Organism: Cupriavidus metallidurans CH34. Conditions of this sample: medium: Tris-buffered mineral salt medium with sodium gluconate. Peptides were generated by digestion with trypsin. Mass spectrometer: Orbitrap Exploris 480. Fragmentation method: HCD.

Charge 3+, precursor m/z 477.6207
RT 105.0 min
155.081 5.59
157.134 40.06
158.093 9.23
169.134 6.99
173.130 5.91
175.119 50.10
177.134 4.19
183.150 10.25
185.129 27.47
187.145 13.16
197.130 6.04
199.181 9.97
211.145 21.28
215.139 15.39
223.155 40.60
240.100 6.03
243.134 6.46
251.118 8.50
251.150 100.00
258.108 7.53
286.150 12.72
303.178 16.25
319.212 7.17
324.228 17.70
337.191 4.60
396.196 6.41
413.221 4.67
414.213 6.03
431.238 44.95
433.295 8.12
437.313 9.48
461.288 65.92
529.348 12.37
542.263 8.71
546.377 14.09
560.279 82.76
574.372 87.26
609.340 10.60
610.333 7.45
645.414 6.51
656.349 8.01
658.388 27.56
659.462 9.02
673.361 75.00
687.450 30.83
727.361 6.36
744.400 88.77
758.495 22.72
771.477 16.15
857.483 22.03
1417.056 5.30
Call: HLPLLLALEQQR [0.99]
PTMs: none
Elemental formula: C65H111N19O17
Monoisotopic mass: 1429.8405 Da
Error: -0.2 ppm
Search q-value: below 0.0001
Source protein: Transcriptional regulator, LysR family (Rmet_4033, Q1LG25)
Organism: Cupriavidus metallidurans
Observed mass: 1429.840 Da
Residues whose order the peaks leave open: H1-L2, P3-L4
Explained peaks: 175.119: y1 +R | 303.178: y2 +Q | 431.238: y3 +Q | 560.279: y4 +E | 673.361: y5 +L | 744.400: y6 +A | 857.483: y7 +L | 251.150: b2 +HL | 461.288: b4 +PL | 574.372: b5 +L | 687.450: b6 +L | 758.495: b7 +A | 158.093: y1-NH3 | 286.150: y2-NH3 | 414.213: y3-NH3 | 542.263: y4-H2O | 223.155: a2 | 433.295: a4 | 546.377: a5 | 659.462: a6 | 157.134: int. LA-CO | 183.150: int. LP-CO | 185.129: int. LA | 211.145: int. LP | 215.139: int. LE-CO | 240.100: int. EQ-H2O | 243.134: int. LE | 258.108: int. EQ | 324.228: int. LPL | 437.313: int. LPLL